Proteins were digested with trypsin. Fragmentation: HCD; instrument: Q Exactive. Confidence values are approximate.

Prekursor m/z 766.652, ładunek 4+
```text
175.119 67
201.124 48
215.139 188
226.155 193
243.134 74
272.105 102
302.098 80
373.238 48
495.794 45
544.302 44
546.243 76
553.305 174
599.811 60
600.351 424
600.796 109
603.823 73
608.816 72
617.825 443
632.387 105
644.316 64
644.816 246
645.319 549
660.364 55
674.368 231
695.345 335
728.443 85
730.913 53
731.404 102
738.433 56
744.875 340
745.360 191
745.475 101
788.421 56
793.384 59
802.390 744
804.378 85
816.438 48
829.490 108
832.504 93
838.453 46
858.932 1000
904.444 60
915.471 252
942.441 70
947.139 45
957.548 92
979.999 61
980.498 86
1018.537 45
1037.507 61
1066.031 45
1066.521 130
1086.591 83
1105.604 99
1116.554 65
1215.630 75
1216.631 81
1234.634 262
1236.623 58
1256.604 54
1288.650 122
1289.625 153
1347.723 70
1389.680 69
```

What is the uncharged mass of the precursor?
The value is 3062.579 Da, the product of (m/z − 1.00728) and 4.

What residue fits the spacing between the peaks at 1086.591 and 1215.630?
The match is glutamate (E): gap 129.039, residue mass 129.043.

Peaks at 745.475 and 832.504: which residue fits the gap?
The gap equals 87.029 and corresponds to serine (S), which has a residue mass of 87.032.

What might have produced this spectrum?
KPHVGILSTGDEILDVC[Propionamide]EEQTKPSQIR
ID confidence: fairly high, 90%

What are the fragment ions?
y1+ 175.119; int. LS 201.124; int. EI-CO 215.139; b2+ 226.155; int. EI 243.134; int. GDE 302.098; b7++ 373.238; b10++ 495.794; b11-H2O++ 544.302; b11++ 553.305; y10-NH3++ 599.811; y5+ 600.351; b12-H2O++ 608.816; b12++ 617.825; b6+ 632.387; b13++ 674.368; y11++ 695.345; y6+ 728.443; b14++ 730.913; y12++ 744.875; b7+ 745.475; b15++ 788.421; y13-H2O++ 793.384; y13++ 802.390; y7+ 829.490; b8+ 832.504; y14++ 858.932; y15++ 915.471; y8+ 957.548; y16++ 979.999; b18-H2O++ 980.498; y17++ 1037.507; y18++ 1066.031; y9+ 1086.591; b11+ 1105.604; y19++ 1116.554; y10+ 1215.630; b12-H2O+ 1216.631; b12+ 1234.634; b13+ 1347.723; y11+ 1389.680